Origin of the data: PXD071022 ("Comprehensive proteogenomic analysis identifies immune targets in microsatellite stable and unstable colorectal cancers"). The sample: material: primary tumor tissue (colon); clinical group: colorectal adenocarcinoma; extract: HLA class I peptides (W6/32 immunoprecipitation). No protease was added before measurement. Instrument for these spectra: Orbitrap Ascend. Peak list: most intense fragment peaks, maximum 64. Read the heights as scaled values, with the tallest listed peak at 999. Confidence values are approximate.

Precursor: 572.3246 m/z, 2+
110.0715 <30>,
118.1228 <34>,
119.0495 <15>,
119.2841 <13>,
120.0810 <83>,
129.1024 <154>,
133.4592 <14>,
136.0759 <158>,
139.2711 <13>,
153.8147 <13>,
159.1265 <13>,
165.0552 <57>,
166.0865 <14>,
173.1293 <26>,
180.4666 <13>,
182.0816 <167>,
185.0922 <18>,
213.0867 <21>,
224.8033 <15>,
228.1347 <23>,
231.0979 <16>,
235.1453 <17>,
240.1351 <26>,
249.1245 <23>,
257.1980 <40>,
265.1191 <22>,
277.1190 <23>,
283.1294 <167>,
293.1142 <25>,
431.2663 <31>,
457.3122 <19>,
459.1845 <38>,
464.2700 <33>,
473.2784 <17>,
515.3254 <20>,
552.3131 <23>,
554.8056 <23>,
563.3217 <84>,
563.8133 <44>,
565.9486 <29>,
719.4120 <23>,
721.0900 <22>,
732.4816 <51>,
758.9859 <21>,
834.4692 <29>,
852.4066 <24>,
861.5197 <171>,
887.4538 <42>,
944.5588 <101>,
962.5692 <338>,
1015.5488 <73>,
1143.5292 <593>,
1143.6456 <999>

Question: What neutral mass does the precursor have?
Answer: The m/z less the proton mass (1.00728), all multiplied by 2, is 1142.635 Da.

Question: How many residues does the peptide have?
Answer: 9 residues long.

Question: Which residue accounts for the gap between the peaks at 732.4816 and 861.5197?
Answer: Gap 129.0381: glutamate (E), residue mass 129.0426.

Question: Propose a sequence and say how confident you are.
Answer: {"KKKSIFETY": "firm, 99%"}

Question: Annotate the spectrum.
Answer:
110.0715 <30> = ?,
118.1228 <34> = ?,
119.0495 <15> = ?,
119.2841 <13> = ?,
120.0810 <83> = imm F,
129.1024 <154> = ?,
133.4592 <14> = ?,
136.0759 <158> = imm Y,
139.2711 <13> = ?,
153.8147 <13> = ?,
159.1265 <13> = ?,
165.0552 <57> = ?,
166.0865 <14> = ?,
173.1293 <26> = ?,
180.4666 <13> = ?,
182.0816 <167> = y1,
185.0922 <18> = ?,
213.0867 <21> = ?,
224.8033 <15> = ?,
228.1347 <23> = ?,
231.0979 <16> = ?,
235.1453 <17> = ?,
240.1351 <26> = ?,
249.1245 <23> = ?,
257.1980 <40> = b2,
265.1191 <22> = y2-H2O,
277.1190 <23> = ?,
283.1294 <167> = y2,
293.1142 <25> = ?,
431.2663 <31> = b7^2,
457.3122 <19> = internal KKSI,
459.1845 <38> = ?,
464.2700 <33> = ?,
473.2784 <17> = b8-NH3^2,
515.3254 <20> = ?,
552.3131 <23> = ?,
554.8056 <23> = ?,
563.3217 <84> = p-H2O^2,
563.8133 <44> = p-NH3^2,
565.9486 <29> = ?,
719.4120 <23> = ?,
721.0900 <22> = ?,
732.4816 <51> = b6,
758.9859 <21> = ?,
834.4692 <29> = ?,
852.4066 <24> = ?,
861.5197 <171> = b7,
887.4538 <42> = y7,
944.5588 <101> = b8-H2O,
962.5692 <338> = b8,
1015.5488 <73> = y8,
1143.5292 <593> = ?,
1143.6456 <999> = p

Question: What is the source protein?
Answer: DIS3-like exonuclease 2 (DIS3L2, Q8IYB7), residues 45 to 53.

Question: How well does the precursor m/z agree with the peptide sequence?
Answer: +0.9 ppm, based on a calculated m/z of 572.3241.

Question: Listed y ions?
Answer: y1, y2, y7 and y8.